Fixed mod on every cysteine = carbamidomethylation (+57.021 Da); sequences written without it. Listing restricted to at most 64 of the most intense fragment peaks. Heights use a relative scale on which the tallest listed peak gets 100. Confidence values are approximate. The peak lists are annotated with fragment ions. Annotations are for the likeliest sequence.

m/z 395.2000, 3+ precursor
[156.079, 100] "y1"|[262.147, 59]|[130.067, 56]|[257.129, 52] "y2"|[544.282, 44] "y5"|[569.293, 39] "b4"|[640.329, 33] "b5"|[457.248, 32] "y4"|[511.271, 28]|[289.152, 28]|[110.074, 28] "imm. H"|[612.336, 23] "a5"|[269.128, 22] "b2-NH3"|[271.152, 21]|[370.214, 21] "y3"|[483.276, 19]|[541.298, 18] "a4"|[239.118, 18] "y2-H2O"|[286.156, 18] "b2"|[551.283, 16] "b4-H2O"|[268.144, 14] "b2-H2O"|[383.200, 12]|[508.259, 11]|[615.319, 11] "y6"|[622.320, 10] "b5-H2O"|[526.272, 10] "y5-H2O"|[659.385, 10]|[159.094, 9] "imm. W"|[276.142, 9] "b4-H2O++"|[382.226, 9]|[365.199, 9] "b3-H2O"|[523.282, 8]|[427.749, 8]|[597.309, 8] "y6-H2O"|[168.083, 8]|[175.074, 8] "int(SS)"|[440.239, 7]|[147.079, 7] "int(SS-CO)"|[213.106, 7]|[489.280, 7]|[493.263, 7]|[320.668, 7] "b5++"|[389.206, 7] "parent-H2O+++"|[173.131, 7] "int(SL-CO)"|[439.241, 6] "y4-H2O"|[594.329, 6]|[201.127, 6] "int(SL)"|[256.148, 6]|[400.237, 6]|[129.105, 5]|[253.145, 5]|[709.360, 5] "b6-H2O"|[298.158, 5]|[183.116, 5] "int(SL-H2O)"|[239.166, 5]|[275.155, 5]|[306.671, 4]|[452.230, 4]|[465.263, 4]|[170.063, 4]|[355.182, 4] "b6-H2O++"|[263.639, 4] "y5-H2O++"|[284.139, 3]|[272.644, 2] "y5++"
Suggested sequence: ERPWASSLTH [0.99]
Mods: none
Formula: C52H78N16O16
Monoisotopic mass: 1182.5782 Da
Precursor error: +0.0 ppm
Share of listed intensity explained: 62%
Backbone bonds with an ion: 7 of 9
Observed mass: 1182.578 Da
Stretches of unproven order: E1-R2, P3-W4

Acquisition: Source species: Homo sapiens. Acquired with HCD fragmentation.